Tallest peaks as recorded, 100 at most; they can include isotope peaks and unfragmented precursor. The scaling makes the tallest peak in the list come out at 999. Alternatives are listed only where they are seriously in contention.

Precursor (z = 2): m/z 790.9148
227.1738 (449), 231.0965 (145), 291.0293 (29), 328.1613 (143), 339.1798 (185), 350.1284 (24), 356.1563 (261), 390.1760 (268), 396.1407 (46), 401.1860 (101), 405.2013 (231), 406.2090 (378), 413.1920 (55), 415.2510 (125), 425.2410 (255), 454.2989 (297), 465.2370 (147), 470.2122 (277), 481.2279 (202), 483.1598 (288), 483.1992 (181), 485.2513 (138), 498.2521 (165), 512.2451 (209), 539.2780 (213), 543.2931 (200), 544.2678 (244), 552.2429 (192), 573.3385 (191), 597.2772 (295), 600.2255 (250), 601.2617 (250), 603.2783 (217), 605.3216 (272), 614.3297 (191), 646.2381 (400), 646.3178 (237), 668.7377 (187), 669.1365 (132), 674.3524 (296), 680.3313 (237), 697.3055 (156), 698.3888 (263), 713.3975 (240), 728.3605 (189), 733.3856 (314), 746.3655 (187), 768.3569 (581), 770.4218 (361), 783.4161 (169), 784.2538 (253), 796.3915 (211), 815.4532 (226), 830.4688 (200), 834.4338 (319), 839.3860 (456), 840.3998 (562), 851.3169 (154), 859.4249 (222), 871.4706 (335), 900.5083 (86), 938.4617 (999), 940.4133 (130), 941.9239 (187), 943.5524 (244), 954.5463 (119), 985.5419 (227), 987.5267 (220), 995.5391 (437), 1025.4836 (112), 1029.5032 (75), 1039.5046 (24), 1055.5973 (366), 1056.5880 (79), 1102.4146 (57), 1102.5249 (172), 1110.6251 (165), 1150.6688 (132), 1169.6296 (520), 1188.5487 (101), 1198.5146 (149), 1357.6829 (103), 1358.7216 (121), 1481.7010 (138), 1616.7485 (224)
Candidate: PQWNAITGVYLYR
Probability: 0.90
Error: +0.2 ppm; Bond coverage: 7 of 12; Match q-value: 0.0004; Protein match: Calcium homeostasis modulator protein 2 (CALHM2, Q9HA72); Organism: Homo sapiens; Neutral mass: 1579.815 Da; Residues whose order the peaks leave open: P1-W3, Y10-R13
Fragment assignments: 597.2772 b5, 614.3297 y4, 713.3975 y5, 733.3856 y12-18^2+, 770.4218 y6, 871.4706 y7, 1055.5973 y9, 1169.6296 y10

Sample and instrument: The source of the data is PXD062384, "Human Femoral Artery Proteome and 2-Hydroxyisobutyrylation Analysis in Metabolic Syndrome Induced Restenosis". Organism of origin: Homo sapiens. The digest was prepared with trypsin. Instrument | timsTOF Pro. Fragments with a clear isotope pattern were recalculated as singly charged ions.